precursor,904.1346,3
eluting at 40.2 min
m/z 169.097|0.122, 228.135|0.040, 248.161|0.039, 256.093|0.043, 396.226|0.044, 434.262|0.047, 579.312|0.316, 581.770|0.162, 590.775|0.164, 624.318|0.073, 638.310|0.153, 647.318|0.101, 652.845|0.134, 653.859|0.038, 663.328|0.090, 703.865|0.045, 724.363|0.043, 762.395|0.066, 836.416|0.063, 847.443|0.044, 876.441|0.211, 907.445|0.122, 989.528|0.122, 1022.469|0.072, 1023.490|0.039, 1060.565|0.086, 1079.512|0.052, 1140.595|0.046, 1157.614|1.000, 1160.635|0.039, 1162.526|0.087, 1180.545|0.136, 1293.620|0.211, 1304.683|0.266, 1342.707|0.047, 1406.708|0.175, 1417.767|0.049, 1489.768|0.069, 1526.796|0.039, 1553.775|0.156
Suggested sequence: RLYQM[Oxidation]QAN[Deamidated]GTLLFPAINVNDSVTK [secure, 98%]
Modified residues: oxidation on M5 and deamidation on N8 | Formula: C119H192N32O38S | Calculated mass: 2709.3796 Da | Matched intensity: 90% | Backbone bonds with an ion: 14 of 23 | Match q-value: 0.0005 | Neutral mass: 2709.382 Da
Ion assignments: 1157.614 = y11, 579.312 = y11^2, 1304.683 = y12, 876.441 = y8, 1293.620 = b11, 1406.708 = b12, 590.775 = b10^2, 581.770 = b10-H2O^2, 1553.775 = b13, 638.310 = b11-H2O^2, 1180.545 = b10, 652.845 = y12^2, 169.097 = internal-PA, 907.445 = b7, 989.528 = y9, 647.318 = b11^2, 663.328 = y6, 1162.526 = b10-H2O, 1060.565 = y10, 1022.469 = b8, 762.395 = y7, 836.416 = b6, 1417.767 = y13, 434.262 = y4, 1342.707 = b12-CH4SO, 1140.595 = y11-NH3, 703.865 = b12^2, 396.226 = internal-PAIN, 228.135 = internal-IN, 248.161 = y2

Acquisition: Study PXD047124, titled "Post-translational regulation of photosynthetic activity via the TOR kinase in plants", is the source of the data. Sample organism: Nicotiana benthamiana. Agroinfiltrated leaves; biotin-labelled proteins enriched on streptavidin beads, or GFP-fusions immunoprecipitated with anti-GFP nanobody beads; on-bead or S-trap trypsin digestion; C18 nanoLC, Q Exactive Plus positive mode, top-10 DDA. Conditions of this sample: material: leaf; treatment: biotin labelling; time: 2 h; extract: streptavidin enrichment of biotinylated proteins. The enzyme used for digestion was trypsin. Fragmentation by HCD.